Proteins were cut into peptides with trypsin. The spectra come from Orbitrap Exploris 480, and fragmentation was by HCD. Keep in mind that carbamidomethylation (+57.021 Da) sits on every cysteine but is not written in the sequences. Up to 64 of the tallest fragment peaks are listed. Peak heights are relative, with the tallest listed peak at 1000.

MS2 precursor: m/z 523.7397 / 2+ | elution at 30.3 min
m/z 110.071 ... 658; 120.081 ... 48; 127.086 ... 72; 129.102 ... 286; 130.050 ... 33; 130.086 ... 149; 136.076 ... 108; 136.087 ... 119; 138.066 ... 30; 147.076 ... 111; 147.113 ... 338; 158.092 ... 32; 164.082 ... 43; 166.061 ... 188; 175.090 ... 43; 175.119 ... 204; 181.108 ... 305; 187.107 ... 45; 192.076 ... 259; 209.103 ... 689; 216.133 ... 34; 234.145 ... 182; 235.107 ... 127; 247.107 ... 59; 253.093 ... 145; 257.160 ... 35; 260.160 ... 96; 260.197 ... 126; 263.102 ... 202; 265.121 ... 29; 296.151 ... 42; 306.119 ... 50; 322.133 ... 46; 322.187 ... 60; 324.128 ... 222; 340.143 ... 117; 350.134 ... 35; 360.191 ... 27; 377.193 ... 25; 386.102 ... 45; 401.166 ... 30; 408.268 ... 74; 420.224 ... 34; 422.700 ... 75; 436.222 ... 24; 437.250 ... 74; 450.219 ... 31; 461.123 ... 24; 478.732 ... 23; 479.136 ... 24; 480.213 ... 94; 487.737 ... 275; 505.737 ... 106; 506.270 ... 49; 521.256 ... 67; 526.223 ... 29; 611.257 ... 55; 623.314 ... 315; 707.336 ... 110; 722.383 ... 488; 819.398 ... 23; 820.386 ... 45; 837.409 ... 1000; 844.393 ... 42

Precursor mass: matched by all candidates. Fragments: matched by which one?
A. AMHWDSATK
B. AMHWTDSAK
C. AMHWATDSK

Best fit: C
b and y ions that find a matching peak: 7 for A, 7 for B and 9 for C.

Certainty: 0.99
What each peak is: y1 147.113, y2 234.145, y4 450.219, y5 521.256, y6 707.336, y7 844.393, y7(2+) 422.700, b3 340.143, b4 526.223, y1-H2O 129.102, y1-NH3 130.086, y2-H2O 216.133, b3-H2O 322.133, a2 175.090, imm. H 110.071